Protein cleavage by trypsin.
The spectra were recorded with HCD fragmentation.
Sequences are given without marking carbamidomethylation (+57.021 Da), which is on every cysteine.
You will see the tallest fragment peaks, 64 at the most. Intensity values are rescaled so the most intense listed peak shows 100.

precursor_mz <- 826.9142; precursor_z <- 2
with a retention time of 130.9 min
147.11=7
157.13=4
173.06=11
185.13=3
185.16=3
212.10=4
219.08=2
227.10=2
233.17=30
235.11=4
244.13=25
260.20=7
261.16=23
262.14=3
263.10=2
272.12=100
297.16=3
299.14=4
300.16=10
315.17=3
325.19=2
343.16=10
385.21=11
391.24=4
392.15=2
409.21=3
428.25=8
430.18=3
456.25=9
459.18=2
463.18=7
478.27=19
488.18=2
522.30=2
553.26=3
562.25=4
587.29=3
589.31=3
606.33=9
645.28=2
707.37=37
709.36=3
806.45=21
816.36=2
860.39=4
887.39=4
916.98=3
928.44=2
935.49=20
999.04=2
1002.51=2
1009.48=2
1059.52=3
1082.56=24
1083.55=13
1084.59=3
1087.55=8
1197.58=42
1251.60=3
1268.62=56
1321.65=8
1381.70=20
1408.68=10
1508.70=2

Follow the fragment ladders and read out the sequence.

Precursor neutral mass is 1651.814 Da (m/z 826.9142, charge state 2+).

y ions: C-terminus first, starting mass water plus a proton (19.018):
y1 147.11: +128.09 = K
y2 260.20: +113.09 = L/I
y3 391.24: +131.04 = M
y4 478.27: +87.03 = S
y5 606.33: +128.06 = Q
y6 707.37: +101.04 = T
y7 806.45: +99.08 = V
y8 935.49: +129.04 = E
y9 1082.56: +147.07 = F
y10 1197.58: +115.02 = D
y11 1268.62: +71.04 = A
y12 1381.70: +113.08 = L/I
Remainder from the last y ion to MH+: 271.12 = perhaps D + R (order unknown)

The b ions, taken from the N-terminus, build up from a proton (1.007):
b2 173.06: +172.05 = perhaps D + G (order unknown)
b3 272.12: +99.06 = V
b4 385.21: +113.09 = L/I
b5 456.25: +71.04 = A

Result: {172.05}VLADFEVTQSMLK, incomplete where a mass is shown. Any L could be I.

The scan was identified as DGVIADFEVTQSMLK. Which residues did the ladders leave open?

172.05: DG, 172.048 by calculation
Total: 1651.813 Da calculated, 1651.814 Da from the precursor.

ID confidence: 99%
Assigned peaks: 147.11: y1 | 157.13: int. IA-CO | 173.06: b2 | 185.13: int. IA | 219.08: int. SM | 235.11: int. DF-CO | 244.13: a3 | 260.20: y2 | 263.10: int. DF | 272.12: b3 | 300.16: int. IAD | 385.21: b4 | 391.24: y3 | 392.15: int. DFE | 428.25: a5 | 456.25: b5 | 463.18: int. ADFE | 478.27: y4 | 553.26: b6-H2O | 589.31: y5-NH3 | 606.33: y5 | 707.37: y6 | 806.45: y7 | 928.44: b9-H2O | 935.49: y8 | 1082.56: y9 | 1197.58: y10 | 1251.60: y11-NH3 | 1268.62: y11 | 1381.70: y12